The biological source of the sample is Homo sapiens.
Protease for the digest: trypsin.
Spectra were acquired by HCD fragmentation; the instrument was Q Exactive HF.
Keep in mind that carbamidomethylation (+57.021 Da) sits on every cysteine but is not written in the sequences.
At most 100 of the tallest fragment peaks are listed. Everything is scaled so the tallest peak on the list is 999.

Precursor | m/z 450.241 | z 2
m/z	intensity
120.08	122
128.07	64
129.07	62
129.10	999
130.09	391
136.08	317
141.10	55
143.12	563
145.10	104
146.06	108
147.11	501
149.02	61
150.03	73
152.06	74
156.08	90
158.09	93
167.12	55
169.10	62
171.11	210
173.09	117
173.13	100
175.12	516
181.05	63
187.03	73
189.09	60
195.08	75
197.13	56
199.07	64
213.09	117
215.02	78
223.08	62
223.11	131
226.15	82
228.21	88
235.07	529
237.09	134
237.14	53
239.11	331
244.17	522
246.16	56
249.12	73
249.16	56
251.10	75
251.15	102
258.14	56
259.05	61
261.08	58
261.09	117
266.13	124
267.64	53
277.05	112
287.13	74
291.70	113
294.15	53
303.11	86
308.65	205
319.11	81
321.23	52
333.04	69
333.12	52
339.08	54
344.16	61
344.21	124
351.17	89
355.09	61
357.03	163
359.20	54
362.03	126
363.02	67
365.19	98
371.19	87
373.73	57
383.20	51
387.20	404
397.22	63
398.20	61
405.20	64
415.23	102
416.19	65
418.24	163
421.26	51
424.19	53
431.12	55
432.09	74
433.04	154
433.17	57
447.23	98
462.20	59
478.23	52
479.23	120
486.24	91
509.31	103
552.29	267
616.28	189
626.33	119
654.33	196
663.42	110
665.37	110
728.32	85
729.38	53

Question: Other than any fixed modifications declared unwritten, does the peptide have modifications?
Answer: Yes. Present: oxidation on M7.

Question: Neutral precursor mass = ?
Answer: Subtract 1.00728 from the m/z and multiply the result by 2: 898.467 Da.

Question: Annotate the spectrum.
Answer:
y1 +K: 147.11
y2 +M[+15.9949]: 294.15
y3 +G: 351.17
y4 +Q: 479.23
y5 +H: 616.28
y5(2+): 308.65
y6 +I: 729.38
y6(2+): 365.19
b2 +GL: 171.11
b4 +IH: 421.26
y1-H2O: 129.10
y1-NH3: 130.09
y4-CH4SO: 415.23
y4-NH3: 462.20
y5-CH4SO: 552.29
y6-CH4SO: 665.37
a2: 143.12
prec-CH4SO(2+): 418.24

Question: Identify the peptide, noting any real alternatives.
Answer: GLIHQGM[+15.9949]K, probability 0.99

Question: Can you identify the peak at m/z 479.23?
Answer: The ion at m/z 479.23 is y4, corresponding to the last 4 residues (QGMK), charge 1+.

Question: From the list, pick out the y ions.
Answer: y1, y2, y3, y4, y5 and y6.

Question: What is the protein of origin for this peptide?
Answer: Protein kinase C alpha type (PRKCA, P17252), residues 124 to 131; number of other genes with the same peptide: 1.